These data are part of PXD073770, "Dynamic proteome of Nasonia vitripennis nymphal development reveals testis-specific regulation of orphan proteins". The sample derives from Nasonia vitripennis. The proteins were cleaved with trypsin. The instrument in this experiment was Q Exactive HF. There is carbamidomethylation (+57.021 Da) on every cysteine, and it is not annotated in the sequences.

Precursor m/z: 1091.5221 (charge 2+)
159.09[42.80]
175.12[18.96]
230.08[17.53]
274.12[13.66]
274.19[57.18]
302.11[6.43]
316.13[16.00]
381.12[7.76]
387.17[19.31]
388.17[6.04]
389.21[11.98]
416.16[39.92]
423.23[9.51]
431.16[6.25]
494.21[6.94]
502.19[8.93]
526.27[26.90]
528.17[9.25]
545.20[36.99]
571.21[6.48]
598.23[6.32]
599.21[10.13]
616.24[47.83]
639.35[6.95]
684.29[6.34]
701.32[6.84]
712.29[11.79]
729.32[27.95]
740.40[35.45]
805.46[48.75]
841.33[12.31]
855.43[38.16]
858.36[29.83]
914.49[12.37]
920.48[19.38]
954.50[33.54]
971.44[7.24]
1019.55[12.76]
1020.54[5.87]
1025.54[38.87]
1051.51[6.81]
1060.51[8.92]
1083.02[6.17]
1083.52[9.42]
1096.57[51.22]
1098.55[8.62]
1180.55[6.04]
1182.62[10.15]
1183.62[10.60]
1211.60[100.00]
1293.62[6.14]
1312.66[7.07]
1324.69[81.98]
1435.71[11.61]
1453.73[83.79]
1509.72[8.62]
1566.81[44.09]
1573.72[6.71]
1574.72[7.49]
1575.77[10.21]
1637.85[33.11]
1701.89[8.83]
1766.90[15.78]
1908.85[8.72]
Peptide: NDWEALEIDAAVDTIHDVR [secure]
Modified residues: none
Formula: C94H144N26O34
Monoisotopic mass: 2181.0338 Da
Backbone bonds with an ion: 17 of 18
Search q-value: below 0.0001
Protein: glutathione transferase (100115049, A0A7M6US12)
Taxon: Nasonia vitripennis
Peak annotations:
- y1, 175.12
- y2, 274.19
- y3, 389.21
- y4, 526.27
- y5, 639.35
- y6, 740.40
- y7, 855.43
- y8, 954.50
- y9, 1025.54
- y10, 1096.57
- y11, 1211.60
- y12, 1324.69
- y13, 1453.73
- y14, 1566.81
- y15, 1637.85
- y16, 1766.90
- b2, 230.08
- b3, 416.16
- b4, 545.20
- b5, 616.24
- b6, 729.32
- b7, 858.36
- b8, 971.44
- b17, 1908.85
- y13-H2O, 1435.71
- b4-NH3, 528.17
- b5-H2O, 598.23
- b5-NH3, 599.21
- b6-NH3, 712.29
- b7-NH3, 841.33
- a3, 388.17
- prec-NH3(2+), 1083.02
- internal DW-CO, 274.12
- internal DW, 302.11
- internal WE, 316.13
- internal WEA, 387.17
- internal DWE, 431.16
- internal DWEA, 502.19
- immonium W, 159.09
- prec-NH3(2+)+i, 1083.52